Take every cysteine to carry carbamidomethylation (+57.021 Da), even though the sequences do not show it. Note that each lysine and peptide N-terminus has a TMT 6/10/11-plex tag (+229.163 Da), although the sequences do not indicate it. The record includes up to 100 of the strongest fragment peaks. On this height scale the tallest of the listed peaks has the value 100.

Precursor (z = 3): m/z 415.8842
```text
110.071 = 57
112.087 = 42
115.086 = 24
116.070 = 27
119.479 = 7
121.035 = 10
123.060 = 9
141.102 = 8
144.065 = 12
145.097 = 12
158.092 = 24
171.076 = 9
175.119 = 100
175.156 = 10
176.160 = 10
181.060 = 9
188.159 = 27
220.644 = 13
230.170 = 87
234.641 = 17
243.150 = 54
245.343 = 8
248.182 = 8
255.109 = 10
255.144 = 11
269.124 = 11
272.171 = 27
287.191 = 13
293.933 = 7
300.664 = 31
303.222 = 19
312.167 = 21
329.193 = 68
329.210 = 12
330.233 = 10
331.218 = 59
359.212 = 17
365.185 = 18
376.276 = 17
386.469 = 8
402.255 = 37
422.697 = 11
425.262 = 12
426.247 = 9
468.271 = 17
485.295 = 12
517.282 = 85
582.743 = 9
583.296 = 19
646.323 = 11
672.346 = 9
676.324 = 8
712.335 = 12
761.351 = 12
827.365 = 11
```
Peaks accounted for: y1 +R 175.12; y2 +P 272.17; y3 +G 329.19; y4 +R 485.30; y4++ 243.15; y5++ +D 300.66; y6++ +E 365.19; y7++ +D 422.70; b1 +T 331.22; b2 +A 402.26; b3 +D 517.28; b4 +E 646.32; b5 +D 761.35; y1-NH3 158.09; y2-NH3 255.14; y3-NH3 312.17; y4-NH3 468.27; y5-NH3 583.30; y6-NH3 712.34; y7-NH3 827.37; a1 303.22; R-NH3 immonium 112.09; intact tag 230.17
Candidates:
  TADEDRGPR - near certain
Monoisotopic mass: 1244.6312 Da | Precursor mass error: -0.4 ppm | Bond coverage: 8 of 8 | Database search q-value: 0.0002 | Protein match: Eukaryotic translation initiation factor 3 subunit A (EIF3A, Q14152) | Residues: 1031-1039 | Precursor neutral mass: 1244.631 Da

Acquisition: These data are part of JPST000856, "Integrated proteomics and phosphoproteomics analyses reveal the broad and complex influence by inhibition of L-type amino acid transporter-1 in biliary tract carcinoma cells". The sample was sourced from Homo sapiens. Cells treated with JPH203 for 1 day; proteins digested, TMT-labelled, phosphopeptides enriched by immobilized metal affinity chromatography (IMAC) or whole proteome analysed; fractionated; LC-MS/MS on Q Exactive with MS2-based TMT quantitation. Sample conditions: strain: KKU-213; material: biliary tract cancer cells; extract: whole proteome. Digestion protease: trypsin. Spectra from Q Exactive.